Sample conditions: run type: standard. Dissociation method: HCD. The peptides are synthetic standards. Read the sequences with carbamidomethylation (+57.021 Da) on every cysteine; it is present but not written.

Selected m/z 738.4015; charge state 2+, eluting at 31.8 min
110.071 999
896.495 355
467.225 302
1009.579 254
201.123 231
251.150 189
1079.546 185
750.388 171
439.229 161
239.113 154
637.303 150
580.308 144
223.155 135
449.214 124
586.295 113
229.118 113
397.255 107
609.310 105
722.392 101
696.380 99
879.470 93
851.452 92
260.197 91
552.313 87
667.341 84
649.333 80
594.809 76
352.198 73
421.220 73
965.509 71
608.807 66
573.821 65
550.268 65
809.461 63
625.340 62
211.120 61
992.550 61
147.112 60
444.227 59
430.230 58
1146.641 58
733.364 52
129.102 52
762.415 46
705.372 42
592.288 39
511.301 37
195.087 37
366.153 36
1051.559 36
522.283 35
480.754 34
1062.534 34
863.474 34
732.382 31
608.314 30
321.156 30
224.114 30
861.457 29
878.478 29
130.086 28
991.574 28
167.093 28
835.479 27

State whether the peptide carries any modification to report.
Negative.

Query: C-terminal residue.
Lysine (K).

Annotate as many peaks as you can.
147.11 → y1
260.20 → y2
397.26 → y3
511.30 → y4
625.34 → y5
696.38 → y6
809.46 → y7
896.50 → y8
1009.58 → y9
1146.64 → y10
573.82 → y10^2+
229.12 → b2
467.23 → b4
580.31 → b5
667.34 → b6
965.51 → b9
1079.55 → b10
608.81 → b11^2+
129.10 → y1-H2O
130.09 → y1-NH3
608.31 → y5-NH3
878.48 → y8-H2O
879.47 → y8-NH3
991.57 → y9-H2O
992.55 → y9-NH3
449.21 → b4-H2O
649.33 → b6-H2O
762.42 → b7-H2O
201.12 → a2
439.23 → a4
552.31 → a5
1051.56 → a10
211.12 → int. TH-CO
223.16 → int. HL-CO
239.11 → int. TH
251.15 → int. HL
352.20 → int. LTH
366.15 → int. NNH
110.07 → immonium H

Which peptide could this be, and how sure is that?
DLTHLSLANNHIK, 99%

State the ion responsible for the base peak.
The signal at m/z 110.071 is annotated immonium H: the immonium ion of histidine.

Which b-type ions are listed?
b2, b4, b5, b6, b9, b10 and b11.

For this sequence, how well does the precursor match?
The deviation from the calculated m/z of 738.4019 is -0.5 ppm.